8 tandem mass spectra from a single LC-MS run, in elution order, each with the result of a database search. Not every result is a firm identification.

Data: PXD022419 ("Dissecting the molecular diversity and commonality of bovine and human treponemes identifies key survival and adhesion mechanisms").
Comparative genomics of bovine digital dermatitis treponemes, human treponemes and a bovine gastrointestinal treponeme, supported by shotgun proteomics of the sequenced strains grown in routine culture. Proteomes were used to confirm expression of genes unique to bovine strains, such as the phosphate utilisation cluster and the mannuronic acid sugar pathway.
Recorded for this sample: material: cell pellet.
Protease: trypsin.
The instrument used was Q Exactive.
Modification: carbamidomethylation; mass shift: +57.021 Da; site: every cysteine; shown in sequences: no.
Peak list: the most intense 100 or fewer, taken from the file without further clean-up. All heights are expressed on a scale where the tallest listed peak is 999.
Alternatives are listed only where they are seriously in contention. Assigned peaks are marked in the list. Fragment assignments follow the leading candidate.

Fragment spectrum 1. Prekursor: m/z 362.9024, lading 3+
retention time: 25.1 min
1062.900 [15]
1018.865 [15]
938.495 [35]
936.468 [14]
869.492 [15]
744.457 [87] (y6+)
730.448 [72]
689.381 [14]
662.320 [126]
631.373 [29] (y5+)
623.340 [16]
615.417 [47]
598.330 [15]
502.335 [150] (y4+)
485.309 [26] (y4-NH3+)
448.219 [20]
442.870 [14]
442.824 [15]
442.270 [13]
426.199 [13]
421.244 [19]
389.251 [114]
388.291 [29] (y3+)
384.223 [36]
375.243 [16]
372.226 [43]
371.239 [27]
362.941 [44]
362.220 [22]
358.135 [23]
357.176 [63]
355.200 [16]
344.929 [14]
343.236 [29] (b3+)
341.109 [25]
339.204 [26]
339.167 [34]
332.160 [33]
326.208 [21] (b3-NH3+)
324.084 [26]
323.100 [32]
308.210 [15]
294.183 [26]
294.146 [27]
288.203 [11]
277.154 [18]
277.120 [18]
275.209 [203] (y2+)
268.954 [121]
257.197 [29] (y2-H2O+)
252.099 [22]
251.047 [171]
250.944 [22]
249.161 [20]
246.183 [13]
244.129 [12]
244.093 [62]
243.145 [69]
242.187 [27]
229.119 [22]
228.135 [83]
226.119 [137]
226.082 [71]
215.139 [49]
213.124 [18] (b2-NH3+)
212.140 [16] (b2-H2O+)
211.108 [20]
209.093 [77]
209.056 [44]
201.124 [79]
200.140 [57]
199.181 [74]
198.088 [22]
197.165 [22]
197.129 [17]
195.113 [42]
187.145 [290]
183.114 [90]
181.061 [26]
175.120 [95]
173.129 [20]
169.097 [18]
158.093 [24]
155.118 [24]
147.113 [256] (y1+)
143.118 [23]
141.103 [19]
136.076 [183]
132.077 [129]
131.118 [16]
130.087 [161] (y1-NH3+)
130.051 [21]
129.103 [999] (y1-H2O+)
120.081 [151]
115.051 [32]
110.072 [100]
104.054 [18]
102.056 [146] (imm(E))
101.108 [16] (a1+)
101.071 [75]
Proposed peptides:
1) KTLLENIKK - fairly confident
Matched intensity: 36% | Precursor neutral mass: 1085.685 Da | Order taken from the database: K1-L3

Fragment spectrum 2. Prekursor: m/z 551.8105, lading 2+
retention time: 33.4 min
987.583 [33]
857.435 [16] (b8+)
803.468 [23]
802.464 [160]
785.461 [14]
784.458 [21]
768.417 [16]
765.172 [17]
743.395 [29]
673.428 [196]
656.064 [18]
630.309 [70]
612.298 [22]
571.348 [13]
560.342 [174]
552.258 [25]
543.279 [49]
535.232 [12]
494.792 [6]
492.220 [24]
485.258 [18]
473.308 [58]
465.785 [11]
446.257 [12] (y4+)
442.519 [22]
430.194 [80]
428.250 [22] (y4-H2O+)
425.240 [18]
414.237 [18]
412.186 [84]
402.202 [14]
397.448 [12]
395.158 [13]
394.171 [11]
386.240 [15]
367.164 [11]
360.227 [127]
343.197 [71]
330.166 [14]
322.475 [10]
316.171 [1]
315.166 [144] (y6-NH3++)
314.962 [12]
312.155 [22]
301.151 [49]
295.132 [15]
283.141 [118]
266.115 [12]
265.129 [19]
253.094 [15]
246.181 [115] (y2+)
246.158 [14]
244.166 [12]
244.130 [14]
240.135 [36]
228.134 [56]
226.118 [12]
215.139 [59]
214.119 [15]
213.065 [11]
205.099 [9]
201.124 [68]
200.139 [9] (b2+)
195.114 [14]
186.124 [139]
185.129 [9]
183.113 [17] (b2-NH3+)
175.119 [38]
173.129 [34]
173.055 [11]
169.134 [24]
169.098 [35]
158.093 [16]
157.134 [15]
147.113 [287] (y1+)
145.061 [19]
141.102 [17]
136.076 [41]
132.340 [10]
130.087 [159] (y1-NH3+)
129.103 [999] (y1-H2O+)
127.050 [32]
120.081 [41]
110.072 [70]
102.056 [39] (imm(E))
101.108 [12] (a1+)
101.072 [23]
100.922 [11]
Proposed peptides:
1) KAKEEAEAVK - tentative
2) SLAVGDKVGEK - doubtful
Precursor neutral mass: 1101.606 Da

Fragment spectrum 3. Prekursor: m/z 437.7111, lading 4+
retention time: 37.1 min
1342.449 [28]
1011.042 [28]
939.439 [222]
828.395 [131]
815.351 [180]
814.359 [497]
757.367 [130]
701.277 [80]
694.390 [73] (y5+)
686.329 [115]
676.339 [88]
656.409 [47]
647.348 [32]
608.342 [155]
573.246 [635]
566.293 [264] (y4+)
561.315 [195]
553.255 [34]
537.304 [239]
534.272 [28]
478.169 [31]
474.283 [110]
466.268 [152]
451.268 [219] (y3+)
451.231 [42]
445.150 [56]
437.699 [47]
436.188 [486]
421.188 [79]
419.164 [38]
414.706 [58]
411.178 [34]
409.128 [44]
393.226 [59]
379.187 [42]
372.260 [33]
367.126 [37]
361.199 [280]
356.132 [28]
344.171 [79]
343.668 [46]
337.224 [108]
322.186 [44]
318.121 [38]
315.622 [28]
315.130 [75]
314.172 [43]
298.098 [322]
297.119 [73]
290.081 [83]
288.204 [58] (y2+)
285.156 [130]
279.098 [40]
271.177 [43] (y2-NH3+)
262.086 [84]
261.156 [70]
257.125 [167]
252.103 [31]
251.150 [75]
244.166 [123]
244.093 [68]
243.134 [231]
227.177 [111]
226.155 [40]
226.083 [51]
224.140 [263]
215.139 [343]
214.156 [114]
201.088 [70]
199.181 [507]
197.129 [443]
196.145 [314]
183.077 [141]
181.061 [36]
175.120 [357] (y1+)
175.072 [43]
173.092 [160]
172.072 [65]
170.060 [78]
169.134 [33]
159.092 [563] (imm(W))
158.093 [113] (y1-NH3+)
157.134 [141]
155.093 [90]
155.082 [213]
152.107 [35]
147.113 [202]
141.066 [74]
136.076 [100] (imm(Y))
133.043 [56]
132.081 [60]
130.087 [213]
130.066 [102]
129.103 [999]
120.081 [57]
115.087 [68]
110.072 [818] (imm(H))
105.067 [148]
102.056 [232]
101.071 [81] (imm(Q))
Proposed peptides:
1) SQQNHDSAWKDYLR - fairly confident
Matched intensity: 18% | Precursor neutral mass: 1746.815 Da | Order taken from the database: S1-W9
Likely interfering peptide: QLLEAALHCEK/3 at m/z 437.90, with y1+ 147.113, y3+ 436.188, y4+ 573.246, y5+ 686.329, y6+ 757.367

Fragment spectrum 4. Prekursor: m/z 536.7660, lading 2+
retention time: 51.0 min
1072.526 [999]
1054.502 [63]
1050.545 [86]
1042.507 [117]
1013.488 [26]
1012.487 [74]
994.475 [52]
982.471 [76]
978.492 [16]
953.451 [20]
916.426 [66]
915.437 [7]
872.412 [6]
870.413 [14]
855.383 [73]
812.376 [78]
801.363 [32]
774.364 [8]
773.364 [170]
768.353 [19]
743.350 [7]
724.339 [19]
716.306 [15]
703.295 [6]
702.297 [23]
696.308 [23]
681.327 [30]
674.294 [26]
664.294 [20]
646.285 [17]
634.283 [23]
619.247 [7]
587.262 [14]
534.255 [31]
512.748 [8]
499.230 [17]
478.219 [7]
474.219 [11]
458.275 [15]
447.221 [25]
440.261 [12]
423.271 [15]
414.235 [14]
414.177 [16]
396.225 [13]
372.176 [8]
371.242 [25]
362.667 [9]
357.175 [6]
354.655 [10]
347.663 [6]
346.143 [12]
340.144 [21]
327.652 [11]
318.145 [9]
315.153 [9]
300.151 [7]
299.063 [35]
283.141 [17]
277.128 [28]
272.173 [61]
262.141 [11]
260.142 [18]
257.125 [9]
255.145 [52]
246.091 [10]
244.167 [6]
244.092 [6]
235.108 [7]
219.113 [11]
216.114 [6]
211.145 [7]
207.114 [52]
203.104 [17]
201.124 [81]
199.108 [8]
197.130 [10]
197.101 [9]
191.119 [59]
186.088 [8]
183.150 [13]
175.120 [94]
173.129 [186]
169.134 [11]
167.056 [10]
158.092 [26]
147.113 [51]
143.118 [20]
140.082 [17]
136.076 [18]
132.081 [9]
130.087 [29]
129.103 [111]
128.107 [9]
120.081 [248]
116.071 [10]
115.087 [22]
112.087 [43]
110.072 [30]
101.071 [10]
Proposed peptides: no reliable match
Precursor neutral mass: 1071.517 Da

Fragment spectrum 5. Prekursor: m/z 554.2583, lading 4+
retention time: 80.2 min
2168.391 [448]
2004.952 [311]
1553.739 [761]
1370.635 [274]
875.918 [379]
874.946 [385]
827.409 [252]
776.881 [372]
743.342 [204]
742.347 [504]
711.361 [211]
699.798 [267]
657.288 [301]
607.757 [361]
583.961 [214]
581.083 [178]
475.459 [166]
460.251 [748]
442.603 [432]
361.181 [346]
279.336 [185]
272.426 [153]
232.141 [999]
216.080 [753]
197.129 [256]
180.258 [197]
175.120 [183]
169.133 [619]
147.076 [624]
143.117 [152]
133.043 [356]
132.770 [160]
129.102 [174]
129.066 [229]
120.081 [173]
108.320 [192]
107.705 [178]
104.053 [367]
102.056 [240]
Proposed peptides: no confident match
Precursor neutral mass: 2213.004 Da

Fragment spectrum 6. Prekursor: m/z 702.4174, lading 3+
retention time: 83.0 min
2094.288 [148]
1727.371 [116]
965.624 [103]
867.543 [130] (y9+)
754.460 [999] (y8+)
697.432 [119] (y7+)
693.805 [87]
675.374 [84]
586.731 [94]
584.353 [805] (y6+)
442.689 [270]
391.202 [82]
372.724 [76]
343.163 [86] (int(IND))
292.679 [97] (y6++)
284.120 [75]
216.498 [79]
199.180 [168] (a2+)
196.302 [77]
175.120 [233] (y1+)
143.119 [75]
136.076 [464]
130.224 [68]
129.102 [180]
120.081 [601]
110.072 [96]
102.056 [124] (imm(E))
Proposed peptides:
1) LINDLGETGLVLIGLPGLAAR - fairly confident
Matched intensity: 50% | Precursor neutral mass: 2104.230 Da | Order taken from the database: L1-L12, P16-A20

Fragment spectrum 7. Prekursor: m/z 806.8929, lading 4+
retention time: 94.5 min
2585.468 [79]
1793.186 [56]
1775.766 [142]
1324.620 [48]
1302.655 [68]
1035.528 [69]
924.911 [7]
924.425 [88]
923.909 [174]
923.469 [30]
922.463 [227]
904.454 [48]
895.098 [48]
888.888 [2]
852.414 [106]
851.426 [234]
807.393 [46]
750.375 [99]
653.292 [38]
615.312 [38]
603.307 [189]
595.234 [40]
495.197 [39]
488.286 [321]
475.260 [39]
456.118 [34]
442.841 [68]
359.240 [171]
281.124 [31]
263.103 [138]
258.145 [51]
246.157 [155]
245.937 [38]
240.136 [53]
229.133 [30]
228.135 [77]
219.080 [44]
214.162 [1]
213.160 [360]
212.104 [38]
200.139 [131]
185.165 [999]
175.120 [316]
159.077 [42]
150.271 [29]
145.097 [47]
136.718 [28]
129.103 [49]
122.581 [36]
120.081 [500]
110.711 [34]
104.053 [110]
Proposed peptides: unassigned
Precursor neutral mass: 3223.542 Da

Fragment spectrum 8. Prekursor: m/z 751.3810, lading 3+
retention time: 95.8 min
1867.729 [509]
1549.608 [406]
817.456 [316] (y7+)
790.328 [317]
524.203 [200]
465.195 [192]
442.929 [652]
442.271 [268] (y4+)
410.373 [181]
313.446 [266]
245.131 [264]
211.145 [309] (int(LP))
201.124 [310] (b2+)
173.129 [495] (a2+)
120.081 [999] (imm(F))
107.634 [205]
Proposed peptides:
1) TVMDFLPAPFNAMDLFPIGR - tentative
Precursor neutral mass: 2251.121 Da